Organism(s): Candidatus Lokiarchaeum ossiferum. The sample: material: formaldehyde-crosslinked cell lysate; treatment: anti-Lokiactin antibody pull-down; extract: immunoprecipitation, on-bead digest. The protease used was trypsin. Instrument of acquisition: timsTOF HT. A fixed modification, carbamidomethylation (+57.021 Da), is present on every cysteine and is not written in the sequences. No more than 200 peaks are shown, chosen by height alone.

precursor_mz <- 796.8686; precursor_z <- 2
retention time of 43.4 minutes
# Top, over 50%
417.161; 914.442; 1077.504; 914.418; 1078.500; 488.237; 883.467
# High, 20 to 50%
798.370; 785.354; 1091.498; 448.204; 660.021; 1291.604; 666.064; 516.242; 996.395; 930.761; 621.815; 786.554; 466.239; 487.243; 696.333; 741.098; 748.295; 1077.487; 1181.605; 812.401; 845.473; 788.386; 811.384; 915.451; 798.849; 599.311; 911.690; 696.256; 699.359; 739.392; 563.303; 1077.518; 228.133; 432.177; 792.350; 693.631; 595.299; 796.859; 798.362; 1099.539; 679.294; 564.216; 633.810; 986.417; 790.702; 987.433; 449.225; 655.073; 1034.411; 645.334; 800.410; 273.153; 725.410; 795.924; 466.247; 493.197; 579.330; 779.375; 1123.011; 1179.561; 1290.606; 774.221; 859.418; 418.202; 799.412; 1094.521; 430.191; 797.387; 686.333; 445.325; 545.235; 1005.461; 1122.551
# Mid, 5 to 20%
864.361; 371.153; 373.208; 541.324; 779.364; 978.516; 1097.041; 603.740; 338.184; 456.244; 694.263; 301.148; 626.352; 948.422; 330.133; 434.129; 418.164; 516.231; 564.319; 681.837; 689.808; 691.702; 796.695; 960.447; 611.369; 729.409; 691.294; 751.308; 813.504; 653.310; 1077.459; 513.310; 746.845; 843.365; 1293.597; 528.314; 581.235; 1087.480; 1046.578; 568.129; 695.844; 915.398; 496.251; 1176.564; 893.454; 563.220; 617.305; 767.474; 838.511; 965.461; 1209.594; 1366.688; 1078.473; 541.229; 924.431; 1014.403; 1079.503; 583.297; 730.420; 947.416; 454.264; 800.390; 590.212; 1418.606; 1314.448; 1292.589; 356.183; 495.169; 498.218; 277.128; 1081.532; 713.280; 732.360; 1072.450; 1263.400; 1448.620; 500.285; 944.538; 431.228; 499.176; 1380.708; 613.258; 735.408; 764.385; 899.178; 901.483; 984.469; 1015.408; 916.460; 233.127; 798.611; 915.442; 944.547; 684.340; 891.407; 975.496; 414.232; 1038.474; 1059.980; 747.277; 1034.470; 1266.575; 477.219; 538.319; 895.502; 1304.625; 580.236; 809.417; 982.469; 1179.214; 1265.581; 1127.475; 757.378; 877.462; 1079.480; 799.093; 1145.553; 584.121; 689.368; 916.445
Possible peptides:
1. DSVDVYDGYIQYR (0.99)
PTMs: none
Chemical formula: C71H101N17O25
Monoisotopic mass: 1591.7155 Da
Bond coverage: 10 of 12
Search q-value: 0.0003
Peak assignments:
338.184	y2
417.161	b4
418.164	b4 M+1
466.239	y3
488.237	a5
498.218	b5-H2O
516.231	b5
579.330	y4
679.294	b6
695.844	y11(2+)
799.412	y6
914.442	y7
915.442	y7 M+1
915.451	y7 M+1
916.445	y7 M+2
916.460	y7 M+2
986.417	a9
996.395	b9-H2O
1014.403	b9
1015.408	b9 M+1
1077.504	y8
1078.500	y8 M+1
1079.503	y8 M+2
1176.564	y9
1291.604	y10
1418.606	b12